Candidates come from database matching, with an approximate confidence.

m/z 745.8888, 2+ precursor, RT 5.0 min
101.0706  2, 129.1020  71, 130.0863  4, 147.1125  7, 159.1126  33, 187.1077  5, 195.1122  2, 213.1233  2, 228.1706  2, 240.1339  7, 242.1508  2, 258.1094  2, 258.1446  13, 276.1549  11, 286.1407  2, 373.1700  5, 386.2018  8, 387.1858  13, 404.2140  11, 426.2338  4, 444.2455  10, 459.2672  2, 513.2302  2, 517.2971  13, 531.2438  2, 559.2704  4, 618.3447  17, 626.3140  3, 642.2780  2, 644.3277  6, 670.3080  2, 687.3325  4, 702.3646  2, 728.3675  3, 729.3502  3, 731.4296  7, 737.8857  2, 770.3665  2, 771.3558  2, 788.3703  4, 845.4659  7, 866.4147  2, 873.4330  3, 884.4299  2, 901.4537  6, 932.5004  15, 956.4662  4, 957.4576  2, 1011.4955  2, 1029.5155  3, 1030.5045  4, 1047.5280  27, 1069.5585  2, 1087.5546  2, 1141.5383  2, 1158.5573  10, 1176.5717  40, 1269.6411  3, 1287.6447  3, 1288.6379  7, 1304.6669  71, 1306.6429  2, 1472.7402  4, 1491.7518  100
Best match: SVKEDSNLTLQEK, 99%
Modified residues: none | Precursor error: +0.4 ppm | Share of listed intensity explained: 72% | Bond coverage: 12 of 12 | Observed mass: 1489.763 Da | Residues whose order the peaks leave open: none
Matched peaks: 101.0706 is immonium Q | 129.1020 is y1-H2O | 130.0863 is y1-NH3 | 147.1125 is y1 | 159.1126 is a2 | 187.1077 is b2 | 228.1706 is internal-VK | 242.1508 is internal-LQ | 258.1094 is internal-QE | 258.1446 is y2-H2O | 276.1549 is y2 | 373.1700 is internal-KED | 386.2018 is y3-H2O | 387.1858 is y3-NH3 | 404.2140 is y3 | 426.2338 is b4-H2O | 444.2455 is b4 | 517.2971 is y4 | 559.2704 is b5 | 618.3447 is y5 | 644.3277 is y11-NH3++ | 702.3646 is y12++ | 731.4296 is y6 | 845.4659 is y7 | 873.4330 is b8 | 932.5004 is y8 | 956.4662 is b9-H2O | 957.4576 is b9-NH3 | 1029.5155 is y9-H2O | 1030.5045 is y9-NH3 | 1047.5280 is y9 | 1069.5585 is b10-H2O | 1087.5546 is b10 | 1158.5573 is y10-H2O | 1176.5717 is y10 | 1287.6447 is y11-NH3 | 1304.6669 is y11

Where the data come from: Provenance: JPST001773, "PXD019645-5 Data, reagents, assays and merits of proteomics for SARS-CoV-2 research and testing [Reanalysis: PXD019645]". Enzymatic digestion was performed using trypsin. Spectra from Orbitrap Fusion Lumos.